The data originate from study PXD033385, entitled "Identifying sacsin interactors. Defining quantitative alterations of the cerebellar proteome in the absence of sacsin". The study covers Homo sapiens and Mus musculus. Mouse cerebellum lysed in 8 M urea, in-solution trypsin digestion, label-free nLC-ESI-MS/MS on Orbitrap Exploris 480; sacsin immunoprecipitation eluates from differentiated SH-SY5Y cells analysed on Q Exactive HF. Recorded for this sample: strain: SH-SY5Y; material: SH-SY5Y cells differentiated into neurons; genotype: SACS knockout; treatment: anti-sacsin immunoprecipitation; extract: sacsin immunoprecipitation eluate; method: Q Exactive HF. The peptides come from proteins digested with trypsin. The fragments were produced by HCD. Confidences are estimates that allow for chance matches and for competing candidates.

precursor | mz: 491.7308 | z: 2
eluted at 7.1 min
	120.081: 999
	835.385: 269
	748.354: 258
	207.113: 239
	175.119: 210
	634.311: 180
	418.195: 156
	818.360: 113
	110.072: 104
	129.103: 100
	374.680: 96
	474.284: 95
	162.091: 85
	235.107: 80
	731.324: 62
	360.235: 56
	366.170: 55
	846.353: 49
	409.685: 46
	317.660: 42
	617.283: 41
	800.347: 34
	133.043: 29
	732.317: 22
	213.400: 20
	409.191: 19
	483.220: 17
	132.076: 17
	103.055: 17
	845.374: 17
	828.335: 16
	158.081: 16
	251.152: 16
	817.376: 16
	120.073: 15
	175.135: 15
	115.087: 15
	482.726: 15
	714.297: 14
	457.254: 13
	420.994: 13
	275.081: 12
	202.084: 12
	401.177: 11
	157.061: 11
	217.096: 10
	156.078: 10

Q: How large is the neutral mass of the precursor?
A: Taking the proton mass 1.00728 off the m/z and then multiplying by 2 gives 981.447 Da.

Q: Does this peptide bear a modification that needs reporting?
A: Yes. Reportable: carbamidomethylation on C4.

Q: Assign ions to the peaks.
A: {"175.12": "y1 +R", "360.24": "y3 +GK", "474.28": "y4 +N", "634.31": "y5 +C(+57.02)", "317.66": "y5++", "748.35": "y6 +N", "374.68": "y6++", "835.39": "y7 +S", "418.20": "y7++", "235.11": "b2 +FS", "457.25": "y4-NH3", "617.28": "y5-NH3", "731.32": "y6-NH3", "366.17": "y6-NH3++", "817.38": "y7-H2O", "818.36": "y7-NH3", "409.19": "y7-H2O++", "409.69": "y7-NH3++", "217.10": "b2-H2O", "207.11": "a2", "482.73": "p-H2O++", "483.22": "p-NH3++", "202.08": "int(SN)", "275.08": "int(NC(+57.02))", "120.08": "immonium F", "133.04": "immonium C(cam)"}

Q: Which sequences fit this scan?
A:
* FSNC(+57.02)NGKR 0.99

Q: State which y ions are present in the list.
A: y1, y3, y4, y5, y6 and y7.

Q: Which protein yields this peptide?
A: Cadherin-2 (CDH2, P19022, Homo sapiens), residues 60 to 67.

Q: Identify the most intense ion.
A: That's immonium F at m/z 120.081, in other words the immonium ion of phenylalanine.

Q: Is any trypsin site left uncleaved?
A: 1, C-terminal to K7.